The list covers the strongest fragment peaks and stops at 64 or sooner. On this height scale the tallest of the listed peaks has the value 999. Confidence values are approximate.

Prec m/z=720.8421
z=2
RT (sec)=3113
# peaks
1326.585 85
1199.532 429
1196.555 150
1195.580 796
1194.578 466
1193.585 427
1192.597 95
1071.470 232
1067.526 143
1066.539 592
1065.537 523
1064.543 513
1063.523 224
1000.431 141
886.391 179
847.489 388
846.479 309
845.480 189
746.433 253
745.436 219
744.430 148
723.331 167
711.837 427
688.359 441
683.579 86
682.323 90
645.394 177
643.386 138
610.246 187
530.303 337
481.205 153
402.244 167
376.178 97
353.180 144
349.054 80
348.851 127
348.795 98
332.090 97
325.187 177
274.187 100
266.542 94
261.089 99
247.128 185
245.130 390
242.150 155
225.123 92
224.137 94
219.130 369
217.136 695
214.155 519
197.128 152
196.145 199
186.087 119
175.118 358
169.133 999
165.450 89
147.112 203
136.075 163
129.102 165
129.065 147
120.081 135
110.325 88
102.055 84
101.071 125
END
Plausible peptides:
1. QIGAANYIEC[Carbamidomethyl]SSK (secure)
Mods: carbamidomethylation on C10; Error: -1.3 ppm; Intensity explained: 24%; Backbone bonds with an ion: 8 of 12; Source protein: Uncharacterized protein (AXG93_392s1220, A0A176WR15); Organism: Marchantia polymorpha; Residues whose order the peaks leave open: Q1-I2, G3-A4, C10-S12
Peaks accounted for:
  101.071 a1
  102.055 immonium E
  129.102 y1-18
  136.075 immonium Y
  147.112 y1
  214.155 a2
  224.137 b2-18
  225.123 b2-17
  242.150 b2
  353.180 b4-17
  481.205 y4
  610.246 y5
  711.837 parent-18^2
  723.331 y6
  886.391 y7
  1000.431 y8
  1071.470 y9
  1199.532 y11

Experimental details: Sample: Marchantia polymorpha. The sample: run type: fraction series; material: thallus with rhizoids; pooled conditions: Tak-1, Tak-2, Mpfer-1, Mpmri-1; extract: strong cation exchange fractionation; fraction: SCX fraction 6. The digesting enzyme was trypsin. Recorded with HCD fragmentation (instrument: Q Exactive Plus).